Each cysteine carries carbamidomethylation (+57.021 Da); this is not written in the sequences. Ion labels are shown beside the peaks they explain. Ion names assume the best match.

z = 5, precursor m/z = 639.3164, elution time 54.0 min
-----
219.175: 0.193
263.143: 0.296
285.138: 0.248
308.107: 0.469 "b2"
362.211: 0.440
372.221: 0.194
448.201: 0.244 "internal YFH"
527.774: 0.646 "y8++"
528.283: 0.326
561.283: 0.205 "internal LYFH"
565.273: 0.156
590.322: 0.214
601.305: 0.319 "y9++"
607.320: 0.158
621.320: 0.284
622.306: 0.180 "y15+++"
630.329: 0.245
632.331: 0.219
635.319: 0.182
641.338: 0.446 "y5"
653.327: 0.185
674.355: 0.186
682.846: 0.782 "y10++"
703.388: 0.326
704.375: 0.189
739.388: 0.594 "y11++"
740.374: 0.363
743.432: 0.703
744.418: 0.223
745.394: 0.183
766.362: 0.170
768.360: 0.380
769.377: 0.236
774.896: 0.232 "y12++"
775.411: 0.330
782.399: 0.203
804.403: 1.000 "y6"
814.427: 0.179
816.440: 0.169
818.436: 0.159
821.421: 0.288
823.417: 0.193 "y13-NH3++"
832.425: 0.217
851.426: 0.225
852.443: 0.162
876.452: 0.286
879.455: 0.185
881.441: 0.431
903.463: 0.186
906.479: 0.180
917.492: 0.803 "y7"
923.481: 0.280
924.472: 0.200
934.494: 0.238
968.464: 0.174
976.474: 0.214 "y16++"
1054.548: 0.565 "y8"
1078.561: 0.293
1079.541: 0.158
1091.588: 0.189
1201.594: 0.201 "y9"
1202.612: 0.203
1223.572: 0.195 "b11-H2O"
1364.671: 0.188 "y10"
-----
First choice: FCGSSLPHELLSSDNALYFHLYSEHLR
Reliability: probable, 90%
Molecular formula: C144H210N38O43S; Error: +10.1 ppm; Matched intensity: 40%; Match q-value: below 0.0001; Observed mass: 3191.546 Da; Order not shown by the fragments: F1-C2, G3-L11, S13-N15, S23-R27

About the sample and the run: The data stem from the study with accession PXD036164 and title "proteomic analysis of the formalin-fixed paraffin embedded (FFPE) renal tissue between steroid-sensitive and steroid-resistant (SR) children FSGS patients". Species: Homo sapiens. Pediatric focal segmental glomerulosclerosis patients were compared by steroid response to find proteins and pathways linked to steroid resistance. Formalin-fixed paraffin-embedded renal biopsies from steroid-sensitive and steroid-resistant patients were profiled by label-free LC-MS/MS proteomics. Conditions of this sample: material: kidney biopsy, formalin-fixed paraffin-embedded; clinical group: focal segmental glomerulosclerosis (children). Digestion: trypsin. The mass spectrometer used was Q Exactive HF, with HCD as the fragmentation method.